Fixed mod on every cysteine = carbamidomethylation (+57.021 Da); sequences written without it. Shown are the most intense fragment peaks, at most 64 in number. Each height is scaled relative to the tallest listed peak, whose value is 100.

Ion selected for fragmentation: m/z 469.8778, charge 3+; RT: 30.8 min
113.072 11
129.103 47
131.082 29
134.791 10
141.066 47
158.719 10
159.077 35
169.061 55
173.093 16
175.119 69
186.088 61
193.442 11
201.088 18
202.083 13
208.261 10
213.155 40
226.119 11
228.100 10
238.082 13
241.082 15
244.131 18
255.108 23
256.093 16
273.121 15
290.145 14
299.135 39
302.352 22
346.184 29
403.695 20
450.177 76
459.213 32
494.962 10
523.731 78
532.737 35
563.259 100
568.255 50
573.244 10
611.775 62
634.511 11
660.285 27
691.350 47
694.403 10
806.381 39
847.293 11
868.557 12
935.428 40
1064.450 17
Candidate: ANSAEEDKLCDR
Estimated confidence: very strong, 99%
Modified residues: only the fixed ones; Mass error: +1.4 ppm; Share of listed intensity explained: 76%; Backbone bonds with an ion: 10 of 11; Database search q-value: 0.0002; Protein's organism: Saccharomyces cerevisiae; Measured neutral mass: 1406.612 Da
Peak labels:
175.119  y1
290.145  y2
450.177  y3
563.259  y4
691.350  y5
346.184  y5++
806.381  y6
403.695  y6++
935.428  y7
532.737  y8++
568.255  y9++
611.775  y10++
186.088  b2
273.121  b3
459.213  y7-H2O++
523.731  y8-H2O++
660.285  y11-NH3++
169.061  b2-NH3
255.108  b3-H2O
256.093  b3-NH3
131.082  internal-SA-CO
141.066  internal-SA-H2O
159.077  internal-SA
173.093  internal-AE-CO
201.088  internal-AE
202.083  internal-NS
244.131  internal-DK

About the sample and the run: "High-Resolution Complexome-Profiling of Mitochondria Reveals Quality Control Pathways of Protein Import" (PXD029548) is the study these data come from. This one is from Saccharomyces cerevisiae. Experimental condition: material: isolated mitochondria; extract: digitonin-solubilised protein complexes, blue native gel slice; fraction: gel slice 113. Proteins were subjected to digestion with trypsin. Data were collected on Orbitrap Exploris 480.